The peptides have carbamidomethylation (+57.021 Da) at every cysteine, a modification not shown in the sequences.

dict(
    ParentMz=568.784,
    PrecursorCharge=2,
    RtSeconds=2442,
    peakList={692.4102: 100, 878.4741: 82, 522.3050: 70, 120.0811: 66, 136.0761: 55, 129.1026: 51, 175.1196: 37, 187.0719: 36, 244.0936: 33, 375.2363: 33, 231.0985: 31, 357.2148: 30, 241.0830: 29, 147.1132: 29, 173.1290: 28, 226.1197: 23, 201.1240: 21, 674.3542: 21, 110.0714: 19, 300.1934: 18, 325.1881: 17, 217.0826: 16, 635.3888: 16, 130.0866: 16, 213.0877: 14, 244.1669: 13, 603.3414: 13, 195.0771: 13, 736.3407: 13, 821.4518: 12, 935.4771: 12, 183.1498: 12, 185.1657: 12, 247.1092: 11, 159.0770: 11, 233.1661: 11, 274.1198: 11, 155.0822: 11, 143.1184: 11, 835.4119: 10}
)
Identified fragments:
mz,ion
175.12,y1
375.24,y3
522.31,y4
635.39,y5
692.41,y6
821.45,y7
878.47,y8
241.08,b2-H2O
231.10,a2
159.08,EG-CO internal
173.13,TV-CO internal
187.07,EG internal
201.12,TV internal
244.09,GEG internal
120.08,immonium F
Proposed peptide: EEGEGLFTVR (99%)
Share of listed intensity explained: 57%

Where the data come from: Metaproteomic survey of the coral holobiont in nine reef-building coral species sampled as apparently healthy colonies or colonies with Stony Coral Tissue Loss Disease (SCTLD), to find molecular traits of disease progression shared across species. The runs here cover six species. Experimental condition: organism: Meandrina meandrites; material: coral nubbin (tissue with skeleton). The sample was digested using trypsin. Spectra from Orbitrap Fusion Lumos.